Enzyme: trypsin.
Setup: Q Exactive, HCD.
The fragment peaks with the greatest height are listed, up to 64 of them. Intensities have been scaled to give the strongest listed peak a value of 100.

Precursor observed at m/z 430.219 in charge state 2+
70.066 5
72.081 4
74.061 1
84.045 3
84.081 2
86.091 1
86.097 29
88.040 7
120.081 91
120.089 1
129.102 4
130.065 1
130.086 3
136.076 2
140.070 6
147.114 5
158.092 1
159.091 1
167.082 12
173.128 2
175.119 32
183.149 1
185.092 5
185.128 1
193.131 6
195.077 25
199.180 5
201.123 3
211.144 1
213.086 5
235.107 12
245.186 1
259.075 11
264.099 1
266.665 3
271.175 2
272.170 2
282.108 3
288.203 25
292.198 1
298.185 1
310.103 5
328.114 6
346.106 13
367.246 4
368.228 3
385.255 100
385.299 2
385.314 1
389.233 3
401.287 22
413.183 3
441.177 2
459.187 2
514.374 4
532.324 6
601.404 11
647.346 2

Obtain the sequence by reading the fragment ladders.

Given a precursor m/z of 430.219 and a charge of 2+, the neutral mass equals 858.423 Da.

y ladder from the C-terminus, baseline water + proton = 19.018:
y1 175.119: +156.101 = R
y2 288.203: +113.084 = L/I
y3 385.255: +97.052 = P
y4 532.324: +147.069 = F
y5 647.346: +115.022 = D
Whole peptide (MH+) minus the last y ion: 212.08 = tentatively D + P, order unknown

The b-ion series, read from the N-terminus, with a start of 1.007 (one proton):
b2 213.086: +212.079 = tentatively D + P, order unknown
b3 328.114: +115.028 = D

That gives (212.079 Da)DFPLR; these steps do not settle the rest. Any L could be I.

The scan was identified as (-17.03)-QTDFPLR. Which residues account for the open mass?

Gap 212.079 -> (-17.03)-QT (212.080)
The whole peptide comes to 858.424 Da, against 858.423 measured.

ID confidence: high, 99%
Peak identities: 70.066: imm. P, 74.061: imm. T, 84.045: a1, 86.097: imm. L/I, 88.040: imm. D, 120.081: imm. F, 158.092: y1-NH3, 175.119: y1, 183.149: int PL-CO, 185.092: a2, 195.077: b2-H2O, 211.144: int PL, 213.086: b2, 266.665: y4++, 271.175: y2-NH3, 288.203: y2, 310.103: b3-H2O, 328.114: b3, 367.246: y3-H2O, 368.228: y3-NH3, 385.255: y3, 532.324: y4, 647.346: y5